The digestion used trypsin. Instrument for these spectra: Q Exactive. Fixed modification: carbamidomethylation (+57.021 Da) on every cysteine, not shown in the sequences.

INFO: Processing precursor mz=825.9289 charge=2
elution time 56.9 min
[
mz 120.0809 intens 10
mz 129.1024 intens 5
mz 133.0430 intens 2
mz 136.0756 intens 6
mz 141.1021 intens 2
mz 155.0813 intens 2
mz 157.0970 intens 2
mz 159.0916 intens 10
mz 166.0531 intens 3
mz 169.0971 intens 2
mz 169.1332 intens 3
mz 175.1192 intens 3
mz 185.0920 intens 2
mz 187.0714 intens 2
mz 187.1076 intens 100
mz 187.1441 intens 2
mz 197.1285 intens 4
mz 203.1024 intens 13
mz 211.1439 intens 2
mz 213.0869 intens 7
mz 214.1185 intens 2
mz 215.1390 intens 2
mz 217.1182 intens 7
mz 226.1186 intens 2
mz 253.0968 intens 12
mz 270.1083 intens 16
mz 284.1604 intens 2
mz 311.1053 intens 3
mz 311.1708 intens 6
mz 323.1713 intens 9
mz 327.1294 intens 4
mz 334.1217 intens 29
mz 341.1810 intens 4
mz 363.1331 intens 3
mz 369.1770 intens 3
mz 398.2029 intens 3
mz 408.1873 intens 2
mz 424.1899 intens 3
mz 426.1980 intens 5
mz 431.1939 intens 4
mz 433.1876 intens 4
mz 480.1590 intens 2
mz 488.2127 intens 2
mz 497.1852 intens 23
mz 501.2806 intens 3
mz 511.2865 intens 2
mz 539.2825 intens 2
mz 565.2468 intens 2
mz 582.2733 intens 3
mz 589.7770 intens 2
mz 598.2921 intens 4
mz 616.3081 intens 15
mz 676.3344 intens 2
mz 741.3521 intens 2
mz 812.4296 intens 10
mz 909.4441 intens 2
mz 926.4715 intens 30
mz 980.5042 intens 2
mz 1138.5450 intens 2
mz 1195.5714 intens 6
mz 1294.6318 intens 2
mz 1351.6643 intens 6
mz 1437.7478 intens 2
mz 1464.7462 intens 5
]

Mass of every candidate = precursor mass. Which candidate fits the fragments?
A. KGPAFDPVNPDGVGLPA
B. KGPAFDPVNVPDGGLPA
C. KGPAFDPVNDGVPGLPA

Pick A, KGPAFDPVNPDGVGLPA.

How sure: 99%
Explained peaks: 187.1076 y2+, 926.4715 b9+, 270.1083 PDG internal, 616.3081 b6+, 812.4296 b8+, 120.0809 imm F, 213.0869 DP internal, 311.1708 PVN internal, 1195.5714 b12+, 1351.6643 b14+, 129.1024 GV-CO internal, 426.1980 DPVN internal, 1464.7462 b15+, 197.1285 PV internal, 598.2921 b12++, 431.1939 PAFD internal, 327.1294 NPD internal, 501.2806 b5+, 169.1332 PV-CO internal, 398.2029 b8-NH3++, 369.1770 PDGV internal, 1138.5450 b11+, 909.4441 b9-NH3+, 539.2825 PDGVGL internal, 185.0920 DP-CO internal, 589.7770 b12-NH3++, 169.0971 b2-NH3+, 155.0813 GP internal, 226.1186 GPA internal, 676.3344 b14++, 214.1185 VN internal, 1294.6318 b13+, 211.1439 LP internal, 157.0970 GV internal